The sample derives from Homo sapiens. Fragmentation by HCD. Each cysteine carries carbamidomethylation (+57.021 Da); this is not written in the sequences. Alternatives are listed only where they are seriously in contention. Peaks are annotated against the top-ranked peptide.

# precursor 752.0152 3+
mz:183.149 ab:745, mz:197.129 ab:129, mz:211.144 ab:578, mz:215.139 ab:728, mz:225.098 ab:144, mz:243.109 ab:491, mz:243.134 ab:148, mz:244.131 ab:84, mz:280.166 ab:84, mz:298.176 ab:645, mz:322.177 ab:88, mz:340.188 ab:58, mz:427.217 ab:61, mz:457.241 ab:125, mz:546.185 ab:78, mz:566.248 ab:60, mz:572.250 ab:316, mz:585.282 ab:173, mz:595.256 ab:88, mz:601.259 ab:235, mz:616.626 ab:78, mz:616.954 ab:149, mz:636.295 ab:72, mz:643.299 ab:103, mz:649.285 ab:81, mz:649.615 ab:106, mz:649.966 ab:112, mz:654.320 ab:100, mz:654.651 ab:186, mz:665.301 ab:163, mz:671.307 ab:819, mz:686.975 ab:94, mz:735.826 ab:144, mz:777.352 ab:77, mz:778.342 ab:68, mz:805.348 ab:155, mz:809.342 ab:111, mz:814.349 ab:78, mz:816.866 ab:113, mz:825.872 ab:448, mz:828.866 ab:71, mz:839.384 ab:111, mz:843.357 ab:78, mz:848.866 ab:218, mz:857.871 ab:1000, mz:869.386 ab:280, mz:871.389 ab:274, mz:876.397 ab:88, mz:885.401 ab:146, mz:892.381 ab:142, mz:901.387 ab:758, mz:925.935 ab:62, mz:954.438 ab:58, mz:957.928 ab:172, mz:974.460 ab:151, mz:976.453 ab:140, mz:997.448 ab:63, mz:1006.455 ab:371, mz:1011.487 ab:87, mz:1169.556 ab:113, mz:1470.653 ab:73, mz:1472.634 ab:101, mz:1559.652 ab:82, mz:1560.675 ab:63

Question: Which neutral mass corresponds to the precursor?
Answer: Multiplying (m/z − 1.00728) by 3 gives a neutral mass of 2253.024 Da.

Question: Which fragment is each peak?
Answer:
857.871  y16++
671.307  y19+++
901.387  y17++
183.149  int. IP-CO
215.139  a2+
298.176  int. PLS
211.144  int. IP
243.109  y2+
825.872  y16-CH4SO++
869.386  y17-CH4SO++
848.866  y16-H2O++
585.282  y11++
957.928  y18++
243.134  b2+
735.826  y14++
225.098  y2-H2O+
892.381  y17-H2O++
457.241  y4+
1169.556  y11+
809.342  y15++
643.299  y6+
322.177  b3-H2O+
1011.487  y9+
280.166  int. PLS-H2O
546.185  int. PM[Oxidation]GED
1470.653  y14+
925.935  y18-CH4SO++
340.188  b3+

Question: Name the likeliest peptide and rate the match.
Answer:
#1 EIPLSPM[Oxidation]GEDSAPRDADTLHS | almost certain, 99%